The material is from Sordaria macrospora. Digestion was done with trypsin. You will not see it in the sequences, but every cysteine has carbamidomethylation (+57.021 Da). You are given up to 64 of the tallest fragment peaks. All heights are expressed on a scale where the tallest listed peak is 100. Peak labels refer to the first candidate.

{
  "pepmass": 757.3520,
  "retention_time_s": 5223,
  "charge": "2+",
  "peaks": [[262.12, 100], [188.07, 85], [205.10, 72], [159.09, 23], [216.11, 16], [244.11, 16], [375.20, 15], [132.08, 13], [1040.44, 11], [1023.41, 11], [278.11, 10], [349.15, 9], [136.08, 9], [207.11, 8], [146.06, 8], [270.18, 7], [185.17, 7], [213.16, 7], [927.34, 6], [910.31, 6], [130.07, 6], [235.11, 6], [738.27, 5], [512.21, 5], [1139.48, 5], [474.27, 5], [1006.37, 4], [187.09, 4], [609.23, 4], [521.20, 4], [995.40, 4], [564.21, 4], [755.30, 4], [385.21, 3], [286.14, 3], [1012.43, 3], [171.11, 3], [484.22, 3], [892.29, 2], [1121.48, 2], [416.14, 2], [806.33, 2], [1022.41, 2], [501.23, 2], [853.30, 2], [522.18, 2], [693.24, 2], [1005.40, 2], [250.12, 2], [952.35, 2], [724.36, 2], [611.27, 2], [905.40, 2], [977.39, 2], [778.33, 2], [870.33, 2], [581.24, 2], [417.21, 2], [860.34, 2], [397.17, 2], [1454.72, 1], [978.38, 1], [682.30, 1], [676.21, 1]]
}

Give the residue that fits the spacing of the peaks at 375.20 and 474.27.
Peak-to-peak difference 99.07; matches valine (V), residue mass 99.07.

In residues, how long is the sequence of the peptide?
13 amino acid residues.

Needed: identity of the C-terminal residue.
That is tryptophan (W).

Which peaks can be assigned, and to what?
205.10 y1; 262.12 y2; 375.20 y3; 474.27 y4; 235.11 b2; 349.15 b3; 512.21 b4; 755.30 b6; 870.33 b7; 927.34 b8; 1040.44 b9; 187.09 y1-H2O; 244.11 y2-H2O; 609.23 b5-NH3; 738.27 b6-NH3; 853.30 b7-NH3; 910.31 b8-NH3; 1022.41 b9-H2O; 1023.41 b9-NH3; 1121.48 b10-H2O; 207.11 a2; 484.22 a4; 1012.43 a9; 171.11 internal GI; 185.17 internal IV-CO; 213.16 internal IV; 250.12 internal YN-CO; 270.18 internal GIV; 278.11 internal YN; 286.14 internal DGI; 385.21 internal DGIV; 416.14 internal NEDG; 521.20 internal NYNE; 522.18 internal YNED; 136.08 imm. Y; 159.09 imm. W

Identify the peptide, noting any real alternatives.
{"AYNYNEDGIVLGW": "99%"}

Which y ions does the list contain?
y1, y2, y3 and y4.

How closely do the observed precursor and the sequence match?
Using the theoretical m/z of 757.3515, one obtains an error of +0.6 ppm.

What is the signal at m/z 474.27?
Peak m/z 474.27 -> y4: the last 4 residues (VLGW), charge 1+.

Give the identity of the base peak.
The peak at m/z 262.12 belongs to y2, i.e. the last 2 residues (GW), charge 1+.